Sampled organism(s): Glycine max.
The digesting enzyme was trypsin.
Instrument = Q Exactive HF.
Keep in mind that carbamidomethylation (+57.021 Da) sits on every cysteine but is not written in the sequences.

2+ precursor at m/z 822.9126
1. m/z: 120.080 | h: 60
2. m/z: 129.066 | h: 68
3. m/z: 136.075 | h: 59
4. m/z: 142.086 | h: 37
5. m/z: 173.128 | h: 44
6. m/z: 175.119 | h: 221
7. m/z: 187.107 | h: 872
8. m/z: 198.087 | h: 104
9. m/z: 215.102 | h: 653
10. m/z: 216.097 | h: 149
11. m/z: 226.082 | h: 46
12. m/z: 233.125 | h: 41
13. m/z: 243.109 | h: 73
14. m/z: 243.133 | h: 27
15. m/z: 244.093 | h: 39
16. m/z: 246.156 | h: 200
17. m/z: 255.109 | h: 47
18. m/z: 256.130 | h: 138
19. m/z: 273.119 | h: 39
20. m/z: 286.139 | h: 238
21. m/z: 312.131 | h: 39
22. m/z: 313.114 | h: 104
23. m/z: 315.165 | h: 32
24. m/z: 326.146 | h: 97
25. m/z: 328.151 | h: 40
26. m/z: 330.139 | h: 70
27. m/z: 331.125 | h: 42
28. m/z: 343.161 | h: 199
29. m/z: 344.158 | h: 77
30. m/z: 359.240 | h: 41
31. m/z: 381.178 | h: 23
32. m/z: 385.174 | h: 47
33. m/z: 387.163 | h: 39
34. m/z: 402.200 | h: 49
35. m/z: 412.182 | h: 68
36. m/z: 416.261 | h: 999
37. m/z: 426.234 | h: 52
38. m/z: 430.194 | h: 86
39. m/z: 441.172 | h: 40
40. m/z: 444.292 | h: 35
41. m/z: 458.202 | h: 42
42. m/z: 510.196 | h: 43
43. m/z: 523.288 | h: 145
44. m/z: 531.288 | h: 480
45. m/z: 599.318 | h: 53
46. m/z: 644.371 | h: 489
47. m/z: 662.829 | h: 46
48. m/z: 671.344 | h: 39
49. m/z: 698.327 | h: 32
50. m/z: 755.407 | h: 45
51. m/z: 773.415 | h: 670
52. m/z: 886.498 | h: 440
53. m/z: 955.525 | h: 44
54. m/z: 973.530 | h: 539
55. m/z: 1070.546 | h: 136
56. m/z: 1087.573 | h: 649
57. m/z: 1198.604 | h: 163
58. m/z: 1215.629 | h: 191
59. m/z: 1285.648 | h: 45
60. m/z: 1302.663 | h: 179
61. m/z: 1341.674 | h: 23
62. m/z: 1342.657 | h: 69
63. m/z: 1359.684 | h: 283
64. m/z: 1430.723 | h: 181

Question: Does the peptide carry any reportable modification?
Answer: No modification to report.

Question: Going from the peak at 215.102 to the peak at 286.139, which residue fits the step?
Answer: The peaks are 71.037 apart, matching alanine (A) with residue mass 71.037.

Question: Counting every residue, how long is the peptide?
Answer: Number of residues: 16.

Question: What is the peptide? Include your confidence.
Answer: {"DVAGSQNSLEIDGLAR": "confident"}

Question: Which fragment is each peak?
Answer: AG internal = 129.066; y1 = 175.119; a2 = 187.107; SQ-H2O internal = 198.087; b2 = 215.102; SQ internal = 216.097; QN internal = 243.109; LE internal = 243.133; y2 = 246.156; GSQ-H2O internal = 255.109; GSQ internal = 273.119; b3 = 286.139; SQN-H2O internal = 312.131; a4 = 315.165; SQN internal = 330.139; b4 = 343.161; AGSQ internal = 344.158; y3 = 359.240; GSQN internal = 387.163; a5 = 402.200; b5-H2O = 412.182; y4 = 416.261; b5 = 430.194; y5 = 531.288; y11-H2O²⁺ = 599.318; y6 = 644.371; y13-H2O²⁺ = 671.344; y7-H2O = 755.407; y7 = 773.415; y8 = 886.498; y9-H2O = 955.525; y9 = 973.530; y10-NH3 = 1070.546; y10 = 1087.573; y11-NH3 = 1198.604; y11 = 1215.629; y12-NH3 = 1285.648; y12 = 1302.663; y13-H2O = 1341.674; y13-NH3 = 1342.657; y13 = 1359.684; y14 = 1430.723